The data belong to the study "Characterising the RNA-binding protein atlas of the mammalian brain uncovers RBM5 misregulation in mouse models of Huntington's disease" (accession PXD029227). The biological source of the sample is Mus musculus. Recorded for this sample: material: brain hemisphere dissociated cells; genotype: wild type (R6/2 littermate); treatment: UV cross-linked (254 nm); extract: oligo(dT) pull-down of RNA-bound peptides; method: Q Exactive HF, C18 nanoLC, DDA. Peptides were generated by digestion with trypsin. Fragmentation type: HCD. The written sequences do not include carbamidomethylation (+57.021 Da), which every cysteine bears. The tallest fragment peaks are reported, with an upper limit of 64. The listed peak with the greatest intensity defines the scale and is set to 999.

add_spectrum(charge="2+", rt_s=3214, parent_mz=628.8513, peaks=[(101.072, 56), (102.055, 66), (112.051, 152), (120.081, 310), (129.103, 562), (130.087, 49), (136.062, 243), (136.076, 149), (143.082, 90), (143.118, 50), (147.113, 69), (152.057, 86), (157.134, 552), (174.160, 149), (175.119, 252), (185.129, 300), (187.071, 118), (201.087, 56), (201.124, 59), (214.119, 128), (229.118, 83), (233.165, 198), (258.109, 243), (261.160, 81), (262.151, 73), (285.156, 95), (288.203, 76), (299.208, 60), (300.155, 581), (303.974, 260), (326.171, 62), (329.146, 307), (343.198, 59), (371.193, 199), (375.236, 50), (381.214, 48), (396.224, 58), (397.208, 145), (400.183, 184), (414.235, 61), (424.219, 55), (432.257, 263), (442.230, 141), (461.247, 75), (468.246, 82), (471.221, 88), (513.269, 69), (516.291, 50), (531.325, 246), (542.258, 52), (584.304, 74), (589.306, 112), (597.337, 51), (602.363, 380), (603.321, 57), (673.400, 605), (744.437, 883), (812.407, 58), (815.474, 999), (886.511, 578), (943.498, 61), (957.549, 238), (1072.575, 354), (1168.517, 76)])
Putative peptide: ALDAAAAAAVGLSR [very high, 99%]
Mods: none
Bond coverage: 12 of 13
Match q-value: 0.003
Protein match: Putative RNA-binding protein 15B (Rbm15b, Q6PHZ5)
Species: Mus musculus
Measured neutral mass: 1255.688 Da
Order not shown by the fragments: A1-L2
Ion assignments:
- y9+, 815.474
- y8+, 744.437
- y7+, 673.400
- b3+, 300.155
- y10+, 886.511
- a2+, 157.134
- y6+, 602.363
- y12+, 1072.575
- int. DAAA, 329.146
- b2+, 185.129
- y4+, 432.257
- y1+, 175.119
- y5+, 531.325
- int. DAA, 258.109
- y11+, 957.549
- b4+, 371.193
- b5+, 442.230
- int. AAA, 214.119
- int. DA, 187.071
- int. AAAA, 285.156
- int. AA, 143.082
- int. LD, 229.118
- b7+, 584.304
- y2+, 262.151
- b6+, 513.269
- a5+, 414.235
- a4+, 343.198
- int. LS, 201.124
- b5-H2O+, 424.219
- y3+, 375.236